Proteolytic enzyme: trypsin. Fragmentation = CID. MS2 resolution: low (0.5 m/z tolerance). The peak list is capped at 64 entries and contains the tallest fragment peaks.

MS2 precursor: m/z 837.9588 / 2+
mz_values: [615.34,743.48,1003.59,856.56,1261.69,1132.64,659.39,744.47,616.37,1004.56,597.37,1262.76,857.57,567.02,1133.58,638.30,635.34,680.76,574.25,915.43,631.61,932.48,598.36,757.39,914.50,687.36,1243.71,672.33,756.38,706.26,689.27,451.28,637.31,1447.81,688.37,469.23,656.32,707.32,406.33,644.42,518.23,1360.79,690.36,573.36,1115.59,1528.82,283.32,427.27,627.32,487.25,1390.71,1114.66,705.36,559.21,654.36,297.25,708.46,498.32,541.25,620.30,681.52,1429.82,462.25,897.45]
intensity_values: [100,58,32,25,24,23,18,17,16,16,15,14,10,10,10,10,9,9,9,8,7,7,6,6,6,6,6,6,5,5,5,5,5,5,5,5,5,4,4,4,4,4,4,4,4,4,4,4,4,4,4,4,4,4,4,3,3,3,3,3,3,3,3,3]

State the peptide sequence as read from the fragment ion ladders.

Precursor (2+) at m/z 837.9588: neutral mass 1673.903 Da.

We read the y series from the C-terminus, starting from water plus a proton (19.018):
y? 518.23: +499.21 = a stretch of undetermined residues
y? 615.34: +97.11 = P
y? 743.48: +128.14 = K/Q
y? 856.56: +113.08 = L/I
y? 1003.59: +147.03 = F
y? 1132.64: +129.05 = E
y? 1261.69: +129.05 = E
y? 1360.79: +99.10 = V
y? 1447.81: +87.02 = S
Gap between the last y ion and the whole peptide (MH+): 227.10 = a gap that fits A + R, or K/Q + V, or L/I + N (order open)

b series from the N-terminal end, starting value H+ (1.007):
b? 672.33: +671.32 = a stretch of undetermined residues
b? 932.48: +260.15 = a gap that fits E + M, or F + L/I, or L/I + M(+15.99), or P + Y (order open)
b? 1528.82: +596.34 = a stretch of undetermined residues
The gap from the last b ion to the whole peptide (MH+, less water) is 128.08, which corresponds to K/Q

Across the two ladders, b 1528.82 to the complement of y 518.23: 371.13 = a stretch of undetermined residues

What the steps support is [227.10]SVEEFL(K/Q)P[371.13](K/Q); they leave the rest open. L stands for leucine or isoleucine, which have the same mass.

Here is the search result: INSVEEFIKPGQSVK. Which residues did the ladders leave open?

227.10: IN, 227.127 by calculation
371.13: GQSV, 371.180 by calculation
The whole peptide comes to 1673.899 Da, against 1673.903 measured.

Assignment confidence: 99%
Peak annotations:
615.34,y6+
743.48,y7+
1003.59,y9+
856.56,y8+
1261.69,y11+
1132.64,y10+
744.47,y7+ M+1
616.37,y6+ M+1
1004.56,y9+ M+1
597.37,y6-H2O+
1262.76,y11+ M+1
857.57,y8+ M+1
567.02,y10++
1133.58,y10+ M+1
680.76,y12++
915.43,b8-NH3+
932.48,b8+
914.50,b8-H2O+
1243.71,y11-H2O+
672.33,b6+
1447.81,y13+
644.42,a6+
518.23,y5+
1360.79,y12+
1115.59,y10-NH3+
1528.82,b14+
1114.66,y10-H2O+
654.36,b6-H2O+
297.25,b3-H2O+